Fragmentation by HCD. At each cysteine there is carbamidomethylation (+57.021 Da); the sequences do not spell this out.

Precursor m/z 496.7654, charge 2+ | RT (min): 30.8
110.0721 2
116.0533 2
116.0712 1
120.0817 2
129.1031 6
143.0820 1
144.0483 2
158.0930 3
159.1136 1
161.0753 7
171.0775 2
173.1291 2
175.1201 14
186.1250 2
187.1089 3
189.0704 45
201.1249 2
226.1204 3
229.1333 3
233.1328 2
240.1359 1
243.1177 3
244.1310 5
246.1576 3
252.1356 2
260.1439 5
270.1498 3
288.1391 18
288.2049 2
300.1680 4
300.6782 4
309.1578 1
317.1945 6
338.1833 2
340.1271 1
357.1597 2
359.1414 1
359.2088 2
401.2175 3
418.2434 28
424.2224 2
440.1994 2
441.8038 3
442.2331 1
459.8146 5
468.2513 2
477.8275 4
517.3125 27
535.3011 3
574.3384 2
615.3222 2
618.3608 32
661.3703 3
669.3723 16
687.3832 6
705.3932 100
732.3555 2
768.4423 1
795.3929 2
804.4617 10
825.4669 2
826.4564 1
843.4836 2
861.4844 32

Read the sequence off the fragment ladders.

Precursor: m/z 496.7654; charge: 2+; neutral mass: 991.516 Da.

y ladder, starting at 19.018 for water plus a proton, read from the C-terminus:
y1 175.1201: +156.1023 = R
y2 246.1576: +71.0375 = A
y3 317.1945: +71.0369 = A
y4 418.2434: +101.0489 = T
y5 517.3125: +99.0691 = V
y6 618.3608: +101.0483 = T
y7 705.3932: +87.0324 = S
y8 804.4617: +99.0685 = V
y9 861.4844: +57.0227 = G
Going from the last y ion to the whole peptide (MH+): 131.04 = M

b ladder from the N-terminus, baseline proton = 1.007:
b2 189.0704: +188.0631 = perhaps G + M, or S + T (order unknown)
b3 288.1391: +99.0687 = V

Record: peptide MGVSTVTAAR, matched; mass 991.512 Da, calculated.

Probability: 99%
Peak assignments:
m/z 143.0820: internal-AA
m/z 158.0930: y1-17
m/z 159.1136: internal-VS-28
m/z 161.0753: a2
m/z 173.1291: internal-TV-28
m/z 175.1201: y1
m/z 187.1089: internal-VS
m/z 189.0704: b2
m/z 201.1249: internal-TV
m/z 226.1204: internal-GVS-18
m/z 229.1333: y2-17
m/z 244.1310: internal-GVS
m/z 246.1576: y2
m/z 260.1439: a3
m/z 288.1391: b3
m/z 300.1680: y3-17
m/z 300.6782: y6-18^2
m/z 317.1945: y3
m/z 357.1597: b4-18
m/z 401.2175: y4-17
m/z 418.2434: y4
m/z 517.3125: y5
m/z 618.3608: y6
m/z 687.3832: y7-18
m/z 705.3932: y7
m/z 804.4617: y8
m/z 861.4844: y9